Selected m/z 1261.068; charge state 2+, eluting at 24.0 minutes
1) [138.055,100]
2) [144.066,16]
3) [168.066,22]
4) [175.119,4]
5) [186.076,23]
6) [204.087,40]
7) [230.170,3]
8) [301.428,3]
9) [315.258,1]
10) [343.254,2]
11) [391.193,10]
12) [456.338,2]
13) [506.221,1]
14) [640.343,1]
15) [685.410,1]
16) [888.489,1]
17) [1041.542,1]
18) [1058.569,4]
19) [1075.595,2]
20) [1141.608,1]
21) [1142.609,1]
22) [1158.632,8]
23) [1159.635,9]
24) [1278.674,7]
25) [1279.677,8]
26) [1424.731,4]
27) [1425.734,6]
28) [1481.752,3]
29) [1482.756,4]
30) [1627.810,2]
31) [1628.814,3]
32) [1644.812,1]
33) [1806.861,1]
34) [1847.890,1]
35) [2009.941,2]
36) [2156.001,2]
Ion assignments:
- y1 +R, 175.119
- y3 +SE, 391.193
- y4 +D, 506.221
- b1 +(tmt)-L, 343.254
- b2 +L, 456.338
- b4 +ND, 685.410
- a1, 315.258
- ox HexNAc fragment, 138.055
- ox HexNAc fragment, 144.066
- ox HexNAc-2H2O, 168.066
- ox HexNAc-H2O, 186.076
- ox HexNAc, 204.087
- Y0, 1075.595
- Y1, 1278.674
- Y1+Fuc, 1424.731
- Y2, 1481.752
- Y2+Fuc, 1627.810
- intact tag, 230.170
- Y1 M+1, 1279.677
- Y1+Fuc M+1, 1425.734
- Y2 M+1, 1482.756
- Y2+Fuc M+1, 1628.814
Call: (tmt)-LLN(HexNAc4Hex3Fuc1)DSER selected as M+1 90%
Modifications: a TMT 6/10/11-plex tag on the N-terminus and an N-glycan of composition HexNAc4Hex3Fuc1 on N3 | Explained intensity: 87% | Bonds covered: 5 of 6 | Source protein: Glypican-1 (Gpc1, Q9QZF2) | Taxon: Mus musculus | Measured neutral mass: 2520.121 Da (M+1 peak) | Stretches of unproven order: S5-E6

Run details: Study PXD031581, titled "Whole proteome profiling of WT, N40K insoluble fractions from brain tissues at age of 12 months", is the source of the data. Sample species: Mus musculus. Protease: trypsin. Fragment spectra were generated by HCD and measured on Q Exactive HF.